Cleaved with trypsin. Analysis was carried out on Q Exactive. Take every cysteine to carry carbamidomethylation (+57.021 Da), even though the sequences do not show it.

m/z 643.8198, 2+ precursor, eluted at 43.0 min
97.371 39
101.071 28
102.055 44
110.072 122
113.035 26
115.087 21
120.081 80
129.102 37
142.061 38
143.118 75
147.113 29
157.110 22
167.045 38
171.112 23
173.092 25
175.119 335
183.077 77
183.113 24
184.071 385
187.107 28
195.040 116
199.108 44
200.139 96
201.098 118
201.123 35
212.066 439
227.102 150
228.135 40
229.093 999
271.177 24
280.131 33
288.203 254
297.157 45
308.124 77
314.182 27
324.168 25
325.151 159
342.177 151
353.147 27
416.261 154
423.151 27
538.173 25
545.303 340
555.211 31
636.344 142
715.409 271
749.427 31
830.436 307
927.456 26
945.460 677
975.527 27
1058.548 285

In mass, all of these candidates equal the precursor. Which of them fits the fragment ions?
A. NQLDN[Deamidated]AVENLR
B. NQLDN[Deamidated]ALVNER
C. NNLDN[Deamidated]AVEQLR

C

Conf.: 99%
Identified fragments: 101.071 (Imm-Q), 102.055 (Imm-E), 143.118 (int(AV-CO)), 157.110 (y1-H2O), 171.112 (int(AV)), 175.119 (y1), 200.139 (int(NL-CO)), 201.098 (a2), 212.066 (b2-NH3), 228.135 (int(NL)), 229.093 (b2), 271.177 (y2-NH3), 288.203 (y2), 314.182 (a3), 324.168 (b3-H2O), 325.151 (b3-NH3), 342.177 (b3), 416.261 (y3), 545.303 (y4), 715.409 (y6), 830.436 (y7), 927.456 (y8-H2O), 945.460 (y8), 1058.548 (y9)